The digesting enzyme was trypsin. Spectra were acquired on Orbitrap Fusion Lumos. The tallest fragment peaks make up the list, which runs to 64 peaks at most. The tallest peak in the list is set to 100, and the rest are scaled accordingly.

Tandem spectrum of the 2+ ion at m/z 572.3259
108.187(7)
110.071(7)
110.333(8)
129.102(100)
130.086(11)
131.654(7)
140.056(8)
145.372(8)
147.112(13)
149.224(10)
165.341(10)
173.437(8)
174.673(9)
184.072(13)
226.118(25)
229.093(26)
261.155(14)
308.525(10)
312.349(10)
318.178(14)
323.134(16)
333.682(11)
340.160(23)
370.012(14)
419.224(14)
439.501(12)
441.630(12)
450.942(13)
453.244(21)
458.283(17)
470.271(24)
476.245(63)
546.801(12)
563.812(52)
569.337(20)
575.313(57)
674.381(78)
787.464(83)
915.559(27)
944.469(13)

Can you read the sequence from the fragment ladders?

The neutral mass is 1142.637 Da for the 2+ precursor at m/z 572.3259.

In the y series, reading runs from the C-terminus and begins at water plus a proton (19.018):
y1 147.112: +128.094 = K
y2 261.155: +114.043 = N
y3 318.178: +57.023 = G
y4 419.224: +101.046 = T
y5 476.245: +57.021 = G
y6 575.313: +99.068 = V
y7 674.381: +99.068 = V
y8 787.464: +113.083 = L/I
y9 915.559: +128.095 = K
The last y ion falls 228.09 short of MH+, which corresponds to a mass that would fit M + P, or N + N

b series from the N-terminal end, starting value H+ (1.007):
b2 229.093: +228.086 = a mass that would fit M + P, or N + N
b4 470.271: +241.178 = a mass that would fit K + L/I
b5 569.337: +99.066 = V

Result: <gap 228.086>KLVVGTGNK, incomplete where a mass is shown. Leu and Ile weigh the same, so both are written L.

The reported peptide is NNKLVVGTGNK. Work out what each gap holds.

NN accounts for the 228.086 gap (calc. 228.086).
Calculated mass 1142.641 Da; observed 1142.637 Da.

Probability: 0.99
Marked peaks: 129.102 = y1-18, 787.464 = y8, 674.381 = y7, 476.245 = y5, 575.313 = y6, 563.812 = precursor-17^2, 915.559 = y9, 229.093 = b2, 470.271 = b4, 340.160 = b3-17, 453.244 = b4-17, 569.337 = b5, 458.283 = y9^2, 419.224 = y4, 261.155 = y2, 318.178 = y3, 147.112 = y1, 130.086 = y1-17